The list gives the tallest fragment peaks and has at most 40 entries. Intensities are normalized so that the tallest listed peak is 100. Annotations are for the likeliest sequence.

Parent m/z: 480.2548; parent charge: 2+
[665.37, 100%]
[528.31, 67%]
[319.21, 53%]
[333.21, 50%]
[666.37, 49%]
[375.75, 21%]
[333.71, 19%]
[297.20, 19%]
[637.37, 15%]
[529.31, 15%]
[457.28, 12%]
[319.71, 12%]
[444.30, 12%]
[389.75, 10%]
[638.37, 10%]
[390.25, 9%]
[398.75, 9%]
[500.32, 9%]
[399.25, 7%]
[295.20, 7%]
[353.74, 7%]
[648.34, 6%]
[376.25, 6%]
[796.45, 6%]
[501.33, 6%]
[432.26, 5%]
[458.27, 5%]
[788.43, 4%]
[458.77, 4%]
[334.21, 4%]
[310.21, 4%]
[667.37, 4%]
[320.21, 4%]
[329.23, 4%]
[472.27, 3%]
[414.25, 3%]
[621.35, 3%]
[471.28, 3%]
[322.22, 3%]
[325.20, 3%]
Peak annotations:
295.20  y2 +LY
432.26  y3 +H
329.23  b3 +TAR
457.28  b4 +Q
528.31  b5 +A
665.37  b6 +H
333.21  b6^2
389.75  b7^2 +L
414.25  y3-H2O
648.34  b6-NH3
500.32  a5
637.37  a6
471.28  parent-H2O^2
458.27  b4 13C
529.31  b5 13C
666.37  b6 13C
Rank 1: TARQAHLY (prob. 0.99)
PTMs: none
Elemental formula: C42H66N14O12
Intensity explained: 61%
Backbone bonds with an ion: 5 of 7
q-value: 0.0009
Taxon: Homo sapiens
Peptide ends: one end was not made by the enzyme
Order not fixed by the main ion series: T1-R3

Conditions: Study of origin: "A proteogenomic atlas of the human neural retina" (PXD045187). organism=Homo sapiens. Recorded for this sample: material: neural retina; clinical group: healthy (no visual impairment). Proteolytic enzyme: chymotrypsin. Data acquired on timsTOF Pro 2. Expect fragment mass errors of up to 0.5 m/z.